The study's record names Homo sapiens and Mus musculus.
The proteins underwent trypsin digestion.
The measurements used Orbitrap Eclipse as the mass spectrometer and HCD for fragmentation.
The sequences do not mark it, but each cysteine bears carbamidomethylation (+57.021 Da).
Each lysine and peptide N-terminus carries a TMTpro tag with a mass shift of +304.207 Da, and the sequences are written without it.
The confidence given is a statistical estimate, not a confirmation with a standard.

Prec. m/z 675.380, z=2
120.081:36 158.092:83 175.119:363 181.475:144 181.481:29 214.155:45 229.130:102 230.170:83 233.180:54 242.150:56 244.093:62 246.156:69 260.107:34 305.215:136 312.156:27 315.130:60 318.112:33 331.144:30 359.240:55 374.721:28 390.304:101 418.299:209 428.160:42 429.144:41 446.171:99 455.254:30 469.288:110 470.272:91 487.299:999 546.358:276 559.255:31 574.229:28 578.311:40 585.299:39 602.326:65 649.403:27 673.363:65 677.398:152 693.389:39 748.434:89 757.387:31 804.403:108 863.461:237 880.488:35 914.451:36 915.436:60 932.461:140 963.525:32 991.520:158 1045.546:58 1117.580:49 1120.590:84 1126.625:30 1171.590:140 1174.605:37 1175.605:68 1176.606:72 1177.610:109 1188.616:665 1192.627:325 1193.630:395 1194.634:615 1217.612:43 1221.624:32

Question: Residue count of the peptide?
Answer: 9 residues in total.

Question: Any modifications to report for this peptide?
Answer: No reportable modification.

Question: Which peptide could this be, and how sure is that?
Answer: LQMADQIAR
Match confidence: 0.99

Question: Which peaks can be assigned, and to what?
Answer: 175.12 y1+; 246.16 y2+; 359.24 y3+; 487.30 y4+; 602.33 y5+; 673.36 y6+; 804.40 y7+; 932.46 y8+; 418.30 b1+; 546.36 b2+; 677.40 b3+; 748.43 b4+; 863.46 b5+; 991.52 b6+; 158.09 y1-NH3+; 229.13 y2-NH3+; 469.29 y4-H2O+; 470.27 y4-NH3+; 585.30 y5-NH3+; 914.45 y8-H2O+; 915.44 y8-NH3+; 390.30 a1+; 649.40 a3+; 963.53 a6+; 214.16 internal QI-CO; 242.15 internal QI; 244.09 internal DQ; 260.11 internal QM; 315.13 internal ADQ; 318.11 internal MAD; 331.14 internal QMA; 446.17 internal QMAD; 305.22 whole tag

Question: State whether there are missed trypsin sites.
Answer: There are none.